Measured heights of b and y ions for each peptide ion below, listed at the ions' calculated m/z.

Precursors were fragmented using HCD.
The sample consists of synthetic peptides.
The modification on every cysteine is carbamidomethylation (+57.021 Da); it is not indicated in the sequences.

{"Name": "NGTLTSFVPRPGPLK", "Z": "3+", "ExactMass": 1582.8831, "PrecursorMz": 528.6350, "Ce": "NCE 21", "mzs": [147.11, 172.07, 273.12, 382.74, 386.20, 432.28, 505.81, 549.33, 599.85, 656.39, 706.92, 735.43, 764.48], "intensities": [2, 16, 18, 6, 3, 6, 12, 35, 89, 100, 40, 22, 6], "assignment": ["y1", "b2", "b3", "y7++", "b4", "y8++", "y9++", "y10++", "y11++", "y12++", "y13++", "y14++", "y7"]}

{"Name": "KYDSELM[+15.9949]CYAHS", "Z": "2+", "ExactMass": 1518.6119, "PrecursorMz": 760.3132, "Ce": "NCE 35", "mzs": [243.11, 292.17, 314.15, 407.19, 442.20, 477.21, 494.22, 623.27, 637.24, 707.79, 736.35, 784.28, 883.39, 897.36, 1026.40, 1043.42, 1113.43, 1206.48, 1228.46, 1277.52, 1391.52], "intensities": [100, 16, 23, 19, 7, 16, 4, 9, 19, 3, 13, 7, 7, 7, 3, 6, 7, 3, 10, 9, 3], "assignment": ["y2", "b2", "y3", "b3", "b7++", "y4", "b4", "b5", "y5", "b11++", "b6", "y6", "b7", "y7", "y8", "b8", "y9", "b9", "y10", "b10", "y11"]}

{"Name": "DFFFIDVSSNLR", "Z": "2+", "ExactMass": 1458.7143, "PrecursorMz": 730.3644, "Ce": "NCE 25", "mzs": [175.12, 263.10, 288.20, 402.25, 410.17, 452.25, 489.28, 525.78, 557.24, 576.31, 599.32, 670.32, 675.38, 785.35, 790.41, 884.42, 903.49, 971.45, 1050.56, 1197.63], "intensities": [3, 43, 3, 4, 67, 1, 15, 3, 35, 42, 12, 10, 23, 5, 100, 5, 78, 2, 56, 14], "assignment": ["y1", "b2", "y2", "y3", "b3", "y8++", "y4", "y9++", "b4", "y5", "y10++", "b5", "y6", "b6", "y7", "b7", "y8", "b8", "y9", "y10"]}

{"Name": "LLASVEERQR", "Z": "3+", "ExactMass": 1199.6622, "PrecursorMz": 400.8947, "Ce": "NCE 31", "mzs": [175.12, 227.18, 230.14, 294.66, 303.18, 359.19, 408.72, 452.24, 459.28, 487.75, 544.30, 588.32, 717.36, 903.46], "intensities": [6, 6, 5, 9, 3, 1, 3, 15, 2, 100, 38, 1, 2, 1], "assignment": ["y1", "b2", "y3++", "y4++", "y2", "y5++", "y6++", "y7++", "y3", "y8++", "y9++", "y4", "y5", "y7"]}